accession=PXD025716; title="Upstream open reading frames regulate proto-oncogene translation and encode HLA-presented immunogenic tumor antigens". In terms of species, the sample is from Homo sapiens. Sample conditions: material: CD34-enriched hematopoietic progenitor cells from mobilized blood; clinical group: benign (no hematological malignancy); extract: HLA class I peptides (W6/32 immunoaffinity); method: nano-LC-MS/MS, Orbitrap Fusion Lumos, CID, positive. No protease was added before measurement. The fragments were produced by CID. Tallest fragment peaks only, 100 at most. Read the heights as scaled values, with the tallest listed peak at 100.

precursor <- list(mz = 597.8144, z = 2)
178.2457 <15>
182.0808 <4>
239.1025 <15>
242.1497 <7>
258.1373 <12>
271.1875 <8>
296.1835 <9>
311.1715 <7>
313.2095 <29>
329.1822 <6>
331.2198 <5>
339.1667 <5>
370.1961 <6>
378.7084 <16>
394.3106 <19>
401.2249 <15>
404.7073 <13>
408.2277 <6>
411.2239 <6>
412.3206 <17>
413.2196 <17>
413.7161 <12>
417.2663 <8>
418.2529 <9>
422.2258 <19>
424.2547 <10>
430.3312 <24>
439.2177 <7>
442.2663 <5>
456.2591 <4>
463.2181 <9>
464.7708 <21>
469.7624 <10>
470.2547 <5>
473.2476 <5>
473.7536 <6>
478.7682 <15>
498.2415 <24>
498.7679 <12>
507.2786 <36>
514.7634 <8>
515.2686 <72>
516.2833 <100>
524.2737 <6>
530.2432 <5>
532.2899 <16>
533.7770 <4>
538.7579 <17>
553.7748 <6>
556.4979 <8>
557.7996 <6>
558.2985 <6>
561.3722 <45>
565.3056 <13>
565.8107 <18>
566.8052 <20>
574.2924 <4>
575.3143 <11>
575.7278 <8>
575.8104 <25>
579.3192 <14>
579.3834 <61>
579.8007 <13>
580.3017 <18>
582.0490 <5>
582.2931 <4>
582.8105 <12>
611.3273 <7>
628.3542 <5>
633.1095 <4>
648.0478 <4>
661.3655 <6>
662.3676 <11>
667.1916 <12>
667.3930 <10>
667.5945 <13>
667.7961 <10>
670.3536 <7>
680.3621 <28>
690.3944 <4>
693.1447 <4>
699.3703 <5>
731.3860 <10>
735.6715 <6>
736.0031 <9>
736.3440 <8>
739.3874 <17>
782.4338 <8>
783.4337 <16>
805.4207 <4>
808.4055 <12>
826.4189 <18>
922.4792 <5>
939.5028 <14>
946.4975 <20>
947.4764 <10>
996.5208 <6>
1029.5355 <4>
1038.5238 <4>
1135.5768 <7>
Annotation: y1+ +Y = 182.0808, y2+ +G = 239.1025, y4+ +SL = 439.2177, y6+ +LQ = 680.3621, y9+ +RSD = 1038.5238, b2+ +RR = 313.2095, b4+ +SD = 515.2686, b5+ +L = 628.3542, b6++ +Q = 378.7084, b7++ +S = 422.2258, b8++ +L = 478.7682, b9++ +G = 507.2786, b2-NH3+ = 296.1835, b4-NH3+ = 498.2415, b5-NH3+ = 611.3273, b6-NH3+ = 739.3874, b6-NH3++ = 370.1961, b7-NH3+ = 826.4189, b7-H2O++ = 413.2196, b7-NH3++ = 413.7161, b8-NH3+ = 939.5028, b8-H2O++ = 469.7624, b8-NH3++ = 470.2547, b9-NH3+ = 996.5208, b9-NH3++ = 498.7679, int. LQS-H2O = 311.1715, int. LQS = 329.1822, int. LQSL = 442.2663
Suggested sequence: RRSDLQSLGY
Match confidence: high, 99%
Alternative assignments: none found
Mods: none | Elemental formula: C50H83N17O17 | Precursor mass error: -0.9 ppm | Explained intensity: 32% | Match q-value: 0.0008 | From protein: Serine/threonine-protein kinase VRK3 (VRK3, Q8IV63) | Protein positions: 369-378 | Measured neutral mass: 1193.614 Da